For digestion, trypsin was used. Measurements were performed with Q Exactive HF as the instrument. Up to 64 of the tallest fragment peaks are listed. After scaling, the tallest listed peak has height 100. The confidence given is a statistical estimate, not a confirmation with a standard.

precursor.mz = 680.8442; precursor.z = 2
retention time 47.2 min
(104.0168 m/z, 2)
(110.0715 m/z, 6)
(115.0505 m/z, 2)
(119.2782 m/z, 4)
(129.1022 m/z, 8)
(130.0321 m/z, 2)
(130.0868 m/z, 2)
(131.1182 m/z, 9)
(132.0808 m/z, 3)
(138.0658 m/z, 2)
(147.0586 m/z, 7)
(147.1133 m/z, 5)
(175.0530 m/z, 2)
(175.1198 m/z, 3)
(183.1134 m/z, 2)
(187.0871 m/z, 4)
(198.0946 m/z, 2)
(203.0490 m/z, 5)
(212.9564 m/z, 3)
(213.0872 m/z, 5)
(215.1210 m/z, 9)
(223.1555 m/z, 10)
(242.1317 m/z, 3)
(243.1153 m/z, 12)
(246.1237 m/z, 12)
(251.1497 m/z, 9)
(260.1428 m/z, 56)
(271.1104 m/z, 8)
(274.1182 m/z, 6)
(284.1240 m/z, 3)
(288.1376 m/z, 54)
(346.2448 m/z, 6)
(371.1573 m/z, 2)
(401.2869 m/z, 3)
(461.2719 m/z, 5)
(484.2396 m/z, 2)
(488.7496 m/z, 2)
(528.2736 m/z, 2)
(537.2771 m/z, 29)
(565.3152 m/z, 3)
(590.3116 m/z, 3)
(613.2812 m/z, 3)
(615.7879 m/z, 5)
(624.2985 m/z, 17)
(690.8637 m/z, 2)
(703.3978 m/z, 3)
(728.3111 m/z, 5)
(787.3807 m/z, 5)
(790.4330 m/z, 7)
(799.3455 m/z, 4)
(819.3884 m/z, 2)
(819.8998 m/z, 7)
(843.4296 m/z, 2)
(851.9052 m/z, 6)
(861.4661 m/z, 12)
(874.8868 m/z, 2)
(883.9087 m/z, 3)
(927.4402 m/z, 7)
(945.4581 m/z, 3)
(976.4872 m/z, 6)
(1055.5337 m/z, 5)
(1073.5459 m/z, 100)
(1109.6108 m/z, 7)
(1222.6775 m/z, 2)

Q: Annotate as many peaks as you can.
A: y1-18 129.1022, y1-17 130.0868, y1 147.1133, PD internal 213.0872, a2 260.1428, PDA internal 284.1240, b2 288.1376, y3 346.2448, PDAS internal 371.1573, y4 461.2719, PDASL internal 484.2396, y9^2 488.7496, y10-18^2 528.2736, y10^2 537.2771, y5 590.3116, PDASLE internal 613.2812, y11-17^2 615.7879, y11^2 624.2985, y6 703.3978, y7 790.4330, y8 861.4661, y9 976.4872, y10-18 1055.5337, y10 1073.5459

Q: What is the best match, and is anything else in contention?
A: IC[Propionamide]PDASLEDAKK
Posterior probability: 99%

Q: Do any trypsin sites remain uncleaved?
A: 1 in total, after K11.

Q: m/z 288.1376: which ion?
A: The peak at m/z 288.1376 belongs to b2, i.e. the first 2 residues (IC), charge 1+.

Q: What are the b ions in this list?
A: b2.